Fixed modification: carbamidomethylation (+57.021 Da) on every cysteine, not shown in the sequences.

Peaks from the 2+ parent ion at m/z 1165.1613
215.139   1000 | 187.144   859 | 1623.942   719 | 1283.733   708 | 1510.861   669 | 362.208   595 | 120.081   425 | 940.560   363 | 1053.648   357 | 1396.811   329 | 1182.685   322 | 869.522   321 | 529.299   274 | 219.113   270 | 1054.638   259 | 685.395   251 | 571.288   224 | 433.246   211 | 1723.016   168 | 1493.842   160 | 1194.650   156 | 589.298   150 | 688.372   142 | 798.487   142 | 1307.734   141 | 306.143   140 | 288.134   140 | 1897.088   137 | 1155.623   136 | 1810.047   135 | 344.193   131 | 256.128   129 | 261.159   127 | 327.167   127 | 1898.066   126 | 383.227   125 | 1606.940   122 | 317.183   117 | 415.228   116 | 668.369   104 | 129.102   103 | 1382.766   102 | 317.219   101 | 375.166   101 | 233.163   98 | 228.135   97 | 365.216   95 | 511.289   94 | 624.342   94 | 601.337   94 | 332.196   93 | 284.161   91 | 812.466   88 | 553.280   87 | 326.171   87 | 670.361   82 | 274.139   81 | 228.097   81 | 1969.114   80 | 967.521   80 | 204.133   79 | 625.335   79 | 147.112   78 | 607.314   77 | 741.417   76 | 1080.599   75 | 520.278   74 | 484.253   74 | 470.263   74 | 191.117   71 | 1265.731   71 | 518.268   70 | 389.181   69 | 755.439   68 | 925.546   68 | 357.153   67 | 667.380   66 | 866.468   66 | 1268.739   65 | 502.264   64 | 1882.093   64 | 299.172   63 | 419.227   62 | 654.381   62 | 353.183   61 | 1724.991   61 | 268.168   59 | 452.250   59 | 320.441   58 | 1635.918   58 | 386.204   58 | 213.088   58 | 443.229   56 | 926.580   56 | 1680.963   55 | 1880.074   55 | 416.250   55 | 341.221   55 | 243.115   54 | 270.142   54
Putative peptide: TLFASSVLNLTELAALRPDLGK
Assignment confidence: near certain
Elemental formula: C105H177N27O32
Calculated monoisotopic mass: 2328.3053 Da
Error: +1.2 ppm
Bonds covered: 20 of 21
Measured neutral mass: 2328.308 Da
Order taken from the database: T1-L2
Fragment assignments: imm. F 120.08; y1-H2O 129.10; y1 147.11; a2 187.14; internal FA-CO 191.12; y2 204.13; internal PD 213.09; b2 215.14; internal FA 219.11; internal LN 228.14; internal LF-CO 233.16; internal SSV-H2O 256.13; internal LF 261.16; internal SSV 274.14; internal FAS-H2O 288.13; internal FAS 306.14; y3 317.22; internal PDL 326.17; internal LFA 332.20; internal LNL 341.22; b3-H2O 344.19; b3 362.21; internal LFAS 419.23; b4 433.25; b5-H2O 502.26; y5-H2O 511.29; b5 520.28; y5 529.30; b6-H2O 589.30; b6 607.31; y6-NH3 668.37; y6 685.40; b7-H2O 688.37; y7 798.49; y8 869.52; y9 940.56; y10 1053.65; y11 1182.69; y12-H2O 1265.73; y12 1283.73; y13 1396.81; y14-NH3 1493.84; y14 1510.86; y15 1623.94; y16 1723.02; y17 1810.05; b18-H2O 1880.07; y18 1897.09; b18 1898.07

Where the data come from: Sample details: run type: standard. Tandem mass spectra were obtained by HCD. Origin: chemical peptide synthesis.